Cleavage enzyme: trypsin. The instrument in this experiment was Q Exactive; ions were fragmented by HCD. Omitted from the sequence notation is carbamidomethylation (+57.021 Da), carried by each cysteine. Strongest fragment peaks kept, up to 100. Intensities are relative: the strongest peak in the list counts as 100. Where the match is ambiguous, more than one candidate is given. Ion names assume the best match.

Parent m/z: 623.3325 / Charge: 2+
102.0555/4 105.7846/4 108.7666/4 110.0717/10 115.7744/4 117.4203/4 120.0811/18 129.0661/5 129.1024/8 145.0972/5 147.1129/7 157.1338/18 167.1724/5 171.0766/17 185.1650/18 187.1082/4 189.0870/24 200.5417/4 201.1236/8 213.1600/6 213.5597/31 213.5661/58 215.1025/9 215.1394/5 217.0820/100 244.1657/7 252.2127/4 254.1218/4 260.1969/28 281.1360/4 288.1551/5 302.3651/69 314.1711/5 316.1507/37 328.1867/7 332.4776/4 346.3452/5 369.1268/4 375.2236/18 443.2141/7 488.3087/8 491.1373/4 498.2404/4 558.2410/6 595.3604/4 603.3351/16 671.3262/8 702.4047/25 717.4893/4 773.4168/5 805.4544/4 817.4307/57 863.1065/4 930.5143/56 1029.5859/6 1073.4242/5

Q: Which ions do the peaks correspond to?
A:
  147.11 y1 +K
  260.20 y2 +L
  375.22 y3 +D
  488.31 y4 +I
  603.34 y5 +D
  702.40 y6 +V
  817.43 y7 +D
  930.51 y8 +L
  1029.59 y9 +V
  217.08 b2 +TD
  316.15 b3 +V
  129.10 y1-H2O
  189.09 a2
  288.16 a3
  185.17 internal VL-CO
  187.11 internal DV-CO
  213.16 internal VL
  215.10 internal DV
  328.19 internal DVL
  443.21 internal DVLD

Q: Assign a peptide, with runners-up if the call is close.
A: {"TDVLDVDIDLK": 0.99}

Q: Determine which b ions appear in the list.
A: b2 and b3.

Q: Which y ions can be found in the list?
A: y1, y2, y3, y4, y5, y6, y7, y8 and y9.

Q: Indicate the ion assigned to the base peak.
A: The peak at m/z 217.0820 comes from b2, that is, the first 2 residues (TD), charge 1+.